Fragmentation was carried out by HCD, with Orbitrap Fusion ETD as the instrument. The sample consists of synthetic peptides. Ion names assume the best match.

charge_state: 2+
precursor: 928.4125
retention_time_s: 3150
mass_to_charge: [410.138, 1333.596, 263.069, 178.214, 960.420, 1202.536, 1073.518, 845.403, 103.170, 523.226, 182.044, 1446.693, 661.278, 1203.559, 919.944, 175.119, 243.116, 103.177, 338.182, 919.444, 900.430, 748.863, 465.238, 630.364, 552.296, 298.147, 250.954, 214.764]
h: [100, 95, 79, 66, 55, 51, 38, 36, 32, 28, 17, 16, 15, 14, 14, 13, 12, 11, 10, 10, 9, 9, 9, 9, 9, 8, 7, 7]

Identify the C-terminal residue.
R, that is, arginine.

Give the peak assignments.
y1 = 175.119, y2 = 338.182, y4 = 661.278, y6 = 845.403, y7 = 960.420, y8 = 1073.518, y9 = 1202.536, y10 = 1333.596, y11 = 1446.693, b2 = 263.069, b3 = 410.138, b4 = 523.226, y9 13C = 1203.559

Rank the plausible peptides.
DM[+15.9949]FIMEIDAIC[+57.0215]YYR
Probability correct: 99%